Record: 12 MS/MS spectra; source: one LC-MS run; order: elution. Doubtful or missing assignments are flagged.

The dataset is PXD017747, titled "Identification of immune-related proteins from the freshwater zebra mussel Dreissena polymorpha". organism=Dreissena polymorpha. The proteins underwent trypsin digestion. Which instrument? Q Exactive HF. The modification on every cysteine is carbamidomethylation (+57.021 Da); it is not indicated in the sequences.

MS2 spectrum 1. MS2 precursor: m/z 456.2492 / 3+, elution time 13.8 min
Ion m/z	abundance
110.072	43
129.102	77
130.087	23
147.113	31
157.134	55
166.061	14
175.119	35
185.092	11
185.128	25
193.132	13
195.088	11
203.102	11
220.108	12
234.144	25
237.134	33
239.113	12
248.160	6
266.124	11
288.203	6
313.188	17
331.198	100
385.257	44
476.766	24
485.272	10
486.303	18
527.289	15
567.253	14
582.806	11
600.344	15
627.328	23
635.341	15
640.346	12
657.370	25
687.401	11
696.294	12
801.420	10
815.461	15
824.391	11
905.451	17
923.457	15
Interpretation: LAETHQEKVPSK, probability 0.99
Bond coverage: 9 of 11
Source protein: Uncharacterized protein (DPMN_187041, A0A9D4I8P9)
Protein's organism: Dreissena polymorpha
Precursor neutral mass: 1365.726 Da
Ion assignments: y1 (147.113); y2 (234.144); y3 (331.198); y6 (687.401); y7 (815.461); y8(2+) (476.766); y9(2+) (527.289); y11(2+) (627.328); b2 (185.128); y1-H2O (129.102); y1-NH3 (130.087); y3-H2O (313.188); y10-H2O(2+) (582.806); a2 (157.134); internal PS (185.092); internal TH (239.113); internal HQ (266.124); internal QEKV (485.272); H immonium (110.072)

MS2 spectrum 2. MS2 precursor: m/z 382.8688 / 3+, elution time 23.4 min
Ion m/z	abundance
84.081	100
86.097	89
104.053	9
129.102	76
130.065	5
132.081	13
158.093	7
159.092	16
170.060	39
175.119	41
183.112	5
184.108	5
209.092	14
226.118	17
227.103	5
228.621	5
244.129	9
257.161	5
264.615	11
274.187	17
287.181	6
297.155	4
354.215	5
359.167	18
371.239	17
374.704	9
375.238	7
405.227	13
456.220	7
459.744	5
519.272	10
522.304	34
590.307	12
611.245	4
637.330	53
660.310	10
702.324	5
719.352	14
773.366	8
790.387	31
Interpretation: IDKAEANMVR, probability 0.75
Precursor neutral mass: 1145.585 Da
Ion assignments: y1 (175.119); y2 (274.187); y3 (405.227); y4 (519.272); y5 (590.307); y6 (719.352); y7 (790.387); y8(2+) (459.744); y1-NH3 (158.093); y2-NH3 (257.161); y6-NH3 (702.324); y7-NH3 (773.366); K-NH3 immonium (84.081); L/I immonium (86.097); M immonium (104.053)

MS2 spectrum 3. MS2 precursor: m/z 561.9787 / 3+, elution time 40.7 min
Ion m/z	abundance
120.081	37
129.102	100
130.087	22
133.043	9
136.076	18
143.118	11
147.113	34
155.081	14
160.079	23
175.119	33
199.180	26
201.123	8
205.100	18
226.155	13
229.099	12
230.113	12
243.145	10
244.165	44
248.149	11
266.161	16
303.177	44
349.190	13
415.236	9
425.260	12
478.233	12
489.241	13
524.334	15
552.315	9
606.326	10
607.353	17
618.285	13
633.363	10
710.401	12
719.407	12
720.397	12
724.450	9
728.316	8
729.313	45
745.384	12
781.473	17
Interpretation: KNPMVETTGTVVHLR selected as M+2, probability 0.85
Bond coverage: 6 of 14
Source protein: protein-tyrosine-phosphatase (DPMN_168460, A0A9D4IZN8)
Protein's organism: Dreissena polymorpha
Precursor neutral mass: 1682.914 Da (M+2 peak)
Ion assignments: y1 (175.119); y3 (425.260); y4 (524.334); y6 (724.450); y7 (781.473); y13(2+) (720.397); b2 (243.145); b14-H2O(2+) (745.384)

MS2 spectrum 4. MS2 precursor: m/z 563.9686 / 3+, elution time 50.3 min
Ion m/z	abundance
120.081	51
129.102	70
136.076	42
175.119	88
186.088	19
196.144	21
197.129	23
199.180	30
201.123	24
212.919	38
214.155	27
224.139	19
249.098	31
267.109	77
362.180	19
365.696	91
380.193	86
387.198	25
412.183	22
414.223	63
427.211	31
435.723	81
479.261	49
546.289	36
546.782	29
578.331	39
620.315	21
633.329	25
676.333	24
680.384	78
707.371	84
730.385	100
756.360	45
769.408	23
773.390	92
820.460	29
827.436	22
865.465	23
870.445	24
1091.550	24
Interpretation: EHIVVELPPGAK[Carbamyl]SDR, probability 0.75
Precursor neutral mass: 1688.884 Da
Ion assignments: y1 (175.119); y6 (676.333); y7 (773.390); y7(2+) (387.198); y8 (870.445); y8(2+) (435.723); b2 (267.109); b3 (380.193); b4 (479.261); b5 (578.331); b6 (707.371); b7 (820.460); y7-NH3 (756.360); y8-NH3(2+) (427.211); b2-H2O (249.098); b3-H2O (362.180)

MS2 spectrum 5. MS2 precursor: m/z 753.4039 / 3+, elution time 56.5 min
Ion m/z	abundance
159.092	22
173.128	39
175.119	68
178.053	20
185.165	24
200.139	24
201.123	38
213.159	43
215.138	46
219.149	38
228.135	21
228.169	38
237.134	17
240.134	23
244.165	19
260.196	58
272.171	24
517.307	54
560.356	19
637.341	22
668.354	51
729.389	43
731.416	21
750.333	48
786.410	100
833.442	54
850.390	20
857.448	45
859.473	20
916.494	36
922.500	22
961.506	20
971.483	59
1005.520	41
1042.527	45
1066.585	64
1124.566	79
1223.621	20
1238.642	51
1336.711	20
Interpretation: IVVQAEPNAPPVANAGPDQTIR selected as M+1, probability 0.90
Bond coverage: 10 of 21
Precursor neutral mass: 2257.190 Da (M+1 peak)
Ion assignments: y1 (175.119); y4 (517.307); y6 (729.389); y7 (786.410); y8 (857.448); y9 (971.483); y10 (1042.527); y12 (1238.642); y13(2+) (668.354); b2 (213.159); b9 (922.500); y11-NH3 (1124.566); a2 (185.165); internal VQ-CO (200.139); internal TI (215.138); internal VQ (228.135)

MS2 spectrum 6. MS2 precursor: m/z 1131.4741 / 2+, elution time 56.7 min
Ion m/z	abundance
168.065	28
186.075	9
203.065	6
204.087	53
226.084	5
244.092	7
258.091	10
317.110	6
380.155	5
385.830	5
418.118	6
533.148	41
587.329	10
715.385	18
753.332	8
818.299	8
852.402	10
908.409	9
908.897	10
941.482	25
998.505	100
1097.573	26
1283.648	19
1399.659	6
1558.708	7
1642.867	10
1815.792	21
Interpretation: SDNEPCCDWVGPEGAGHFVK selected as M+1, probability 0.99
Bond coverage: 10 of 19
Source protein: 6-phosphogluconate dehydrogenase, decarboxylating (DPMN_119591, A0A9D4GMA0)
Protein's organism: Dreissena polymorpha
Precursor neutral mass: 2260.934 Da (M+1 peak)
Ion assignments: y5 (587.329); y7 (715.385); y9 (941.482); y10 (998.505); y11 (1097.573); y12 (1283.648); y14 (1558.708); y16 (1815.792); b2 (203.065); b3 (317.110); internal NE (244.092); internal PC (258.091); internal PCC (418.118); internal PCCD (533.148); internal PCCDWV (818.299)

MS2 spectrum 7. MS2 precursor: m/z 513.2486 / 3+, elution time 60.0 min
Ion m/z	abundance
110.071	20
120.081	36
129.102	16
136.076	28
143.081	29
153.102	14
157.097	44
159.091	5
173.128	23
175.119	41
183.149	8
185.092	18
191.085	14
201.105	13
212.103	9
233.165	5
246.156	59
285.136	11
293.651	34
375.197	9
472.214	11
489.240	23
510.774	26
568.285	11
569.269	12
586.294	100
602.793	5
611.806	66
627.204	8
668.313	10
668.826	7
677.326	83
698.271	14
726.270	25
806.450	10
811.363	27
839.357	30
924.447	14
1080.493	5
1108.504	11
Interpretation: SPMSDSVLLPNEAR plus a sodium ion in place of a proton (+21.982 Da), site not determined, probability 0.90
Source protein: Reelin (DPMN_004902, A0A9D4RW06)
Protein's organism: Dreissena polymorpha
Precursor neutral mass: 1536.724 Da
Ion assignments: y1 (175.119); y2 (246.156); y3 (375.197); y4 (489.240); y5 (586.294); y5(2+) (293.651); y10(2+) (568.285); y11(2+) (611.806); y12(2+) (677.326); b2 (185.092); b6 (627.204); b7 (726.270); b8 (839.357); y4-NH3 (472.214); y5-NH3 (569.269); y5-NH3(2+) (285.136); y12-H2O(2+) (668.313); a2 (157.097); a8 (811.363); internal PN (212.103)

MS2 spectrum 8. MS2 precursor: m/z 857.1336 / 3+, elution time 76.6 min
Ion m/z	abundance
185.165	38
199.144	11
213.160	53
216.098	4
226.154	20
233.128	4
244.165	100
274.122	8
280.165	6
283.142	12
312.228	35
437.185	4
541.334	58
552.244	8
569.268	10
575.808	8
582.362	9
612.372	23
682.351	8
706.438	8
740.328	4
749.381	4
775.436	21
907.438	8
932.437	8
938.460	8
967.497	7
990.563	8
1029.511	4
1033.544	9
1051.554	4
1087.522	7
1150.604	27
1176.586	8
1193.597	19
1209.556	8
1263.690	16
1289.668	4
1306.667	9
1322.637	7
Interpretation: not identified
Precursor neutral mass: 2568.379 Da

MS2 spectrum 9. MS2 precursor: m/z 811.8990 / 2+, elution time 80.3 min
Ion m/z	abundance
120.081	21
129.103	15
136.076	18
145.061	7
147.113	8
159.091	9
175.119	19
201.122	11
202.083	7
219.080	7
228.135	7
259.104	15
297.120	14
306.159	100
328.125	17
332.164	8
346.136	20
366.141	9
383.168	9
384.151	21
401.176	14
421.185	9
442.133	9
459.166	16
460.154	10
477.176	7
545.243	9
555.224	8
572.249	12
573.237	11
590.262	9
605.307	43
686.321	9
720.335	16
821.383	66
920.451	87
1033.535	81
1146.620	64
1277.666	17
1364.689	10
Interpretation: SGNSMLLVTDP[Oxidation]LGM[Oxidation]R, probability 0.70
Precursor neutral mass: 1621.783 Da
Ion assignments: y1 (175.119); y5 (605.307); y6 (720.335); y7 (821.383); y8 (920.451); y9 (1033.535); y10 (1146.620); y11 (1277.666); y12 (1364.689); b2 (145.061); b3 (259.104); b4 (346.136); b5 (477.176); b6 (590.262); b4-H2O (328.125); b5-H2O (459.166); b5-NH3 (460.154); b6-H2O (572.249); b6-NH3 (573.237); b7-NH3 (686.321); internal VT (201.122); internal NS (202.083); internal SM (219.080); internal SML (332.164)

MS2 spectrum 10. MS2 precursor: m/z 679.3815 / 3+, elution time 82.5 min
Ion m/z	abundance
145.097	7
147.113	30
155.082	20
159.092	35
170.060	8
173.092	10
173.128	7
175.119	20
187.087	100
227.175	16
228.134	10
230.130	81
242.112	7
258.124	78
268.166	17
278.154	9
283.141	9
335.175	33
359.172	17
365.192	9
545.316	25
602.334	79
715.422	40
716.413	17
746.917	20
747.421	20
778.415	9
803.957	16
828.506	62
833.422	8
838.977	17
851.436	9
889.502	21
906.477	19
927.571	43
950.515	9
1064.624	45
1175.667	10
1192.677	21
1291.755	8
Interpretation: AWTALNSVQHVLLGPLGMK selected as M+1, probability 0.99
Bond coverage: 14 of 18
Source protein: Glycogen debranching enzyme C-terminal domain-containing protein (DPMN_157317, A0A9D4EF75)
Protein's organism: Dreissena polymorpha
Precursor neutral mass: 2035.123 Da (M+1 peak)
Ion assignments: y1 (147.113); y2 (278.154); y3 (335.175); y5 (545.316); y6 (602.334); y7 (715.422); y8 (828.506); y9 (927.571); y10 (1064.624); y11 (1192.677); y12 (1291.755); y14(2+) (746.917); y16(2+) (838.977); y17(2+) (889.502); b2 (258.124); b3 (359.172); y11-NH3 (1175.667); a2 (230.130); internal TA-CO (145.097); internal GP (155.082); internal TA (173.092); internal LL (227.175); internal LN (228.134); internal LGP (268.166); internal VQH (365.192); W immonium (159.092); y14(2+) M+1 (747.421)

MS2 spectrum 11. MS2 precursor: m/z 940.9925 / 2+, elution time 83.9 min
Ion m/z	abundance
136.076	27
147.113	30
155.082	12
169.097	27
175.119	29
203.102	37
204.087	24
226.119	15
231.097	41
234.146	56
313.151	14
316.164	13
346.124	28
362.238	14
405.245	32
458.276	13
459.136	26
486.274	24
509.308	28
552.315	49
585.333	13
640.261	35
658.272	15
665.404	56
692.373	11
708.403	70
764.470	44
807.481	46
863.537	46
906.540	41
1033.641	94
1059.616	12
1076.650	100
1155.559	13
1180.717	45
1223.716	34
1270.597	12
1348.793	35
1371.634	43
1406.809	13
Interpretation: TEDSGPAFGLVVGVFK[Carbamyl]SK, probability 0.90
Bond coverage: 11 of 17
Precursor neutral mass: 1879.970 Da
Ion assignments: y1 (147.113); y2 (234.146); y3 (405.245); y4 (552.315); y6 (708.403); y7 (807.481); y8 (906.540); y10 (1076.650); y11 (1223.716); b2 (231.097); b3 (346.124); b7 (658.272); y10-NH3 (1059.616); b7-H2O (640.261); b12-H2O (1155.559); a2 (203.102); internal GP (155.082); internal PA (169.097); internal GPA (226.119); internal SGPA (313.151); internal PAF (316.164); internal PAFGL (486.274)

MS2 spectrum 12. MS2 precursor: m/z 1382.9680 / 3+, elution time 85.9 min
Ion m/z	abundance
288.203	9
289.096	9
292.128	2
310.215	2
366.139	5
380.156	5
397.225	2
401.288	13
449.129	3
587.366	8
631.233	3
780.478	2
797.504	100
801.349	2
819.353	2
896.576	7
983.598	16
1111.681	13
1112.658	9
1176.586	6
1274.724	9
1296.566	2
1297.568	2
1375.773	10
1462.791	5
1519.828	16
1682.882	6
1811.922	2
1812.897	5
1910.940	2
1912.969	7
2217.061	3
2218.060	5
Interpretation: CQCSLGLSYNLGTQSCVGSCTEYGSTYQSVPLWIIR selected as M+2, probability 0.90; or CQCSLGLSYN[Deamidated]LGTQSCVGSCTEYGSTYQSVPLWIIR selected as M+1, probability 0.05
Bond coverage: 19 of 35
Precursor neutral mass: 4145.882 Da (M+2 peak)
Ion assignments (first sequence): y2 (288.203); y3 (401.288); y4 (587.366); y6 (797.504); y7 (896.576); y8 (983.598); y9 (1111.681); y10 (1274.724); y11 (1375.773); y12 (1462.791); y13 (1519.828); y14 (1682.882); y15 (1811.922); y16 (1912.969); y19 (2217.061); b2 (289.096); b3 (449.129); b7 (819.353); b11 (1296.566); y6-NH3 (780.478); b5-H2O (631.233); b7-H2O (801.349); internal YQ (292.128); internal VPL (310.215); internal PLW (397.225); b11 M+1 (1297.568); y19 M+1 (2218.060)